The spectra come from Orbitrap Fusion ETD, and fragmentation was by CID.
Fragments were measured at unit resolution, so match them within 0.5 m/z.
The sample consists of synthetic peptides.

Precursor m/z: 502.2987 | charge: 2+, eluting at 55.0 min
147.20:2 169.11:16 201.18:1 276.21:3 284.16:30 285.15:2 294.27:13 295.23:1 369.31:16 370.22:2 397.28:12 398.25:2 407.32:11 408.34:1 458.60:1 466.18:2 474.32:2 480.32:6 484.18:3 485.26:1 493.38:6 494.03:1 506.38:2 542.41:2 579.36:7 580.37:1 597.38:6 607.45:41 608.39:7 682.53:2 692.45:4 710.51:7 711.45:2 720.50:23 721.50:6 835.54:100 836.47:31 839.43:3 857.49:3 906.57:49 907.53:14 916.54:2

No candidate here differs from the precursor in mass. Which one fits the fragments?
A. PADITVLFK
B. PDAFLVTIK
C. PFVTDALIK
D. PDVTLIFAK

PADITVLFK, option A. Compare the matched b and y ions: 14 for A, 5 for B, 3 for C and 4 for D.

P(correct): 99%
Marked peaks:
* 147.20 = y1
* 169.11 = b2
* 276.21 = y2-H2O
* 284.16 = b3
* 294.27 = y2
* 369.31 = a4
* 397.28 = b4
* 398.25 = b4 isotope
* 407.32 = y3
* 408.34 = y3 isotope
* 480.32 = b5-H2O
* 493.38 = precursor-H2O++
* 579.36 = b6-H2O
* 580.37 = b6-H2O isotope
* 597.38 = b6
* 607.45 = y5
* 608.39 = y5 isotope
* 692.45 = b7-H2O
* 710.51 = b7
* 711.45 = b7 isotope
* 720.50 = y6
* 721.50 = y6 isotope
* 835.54 = y7
* 836.47 = y7 isotope
* 839.43 = b8-H2O
* 857.49 = b8
* 906.57 = y8
* 907.53 = y8 isotope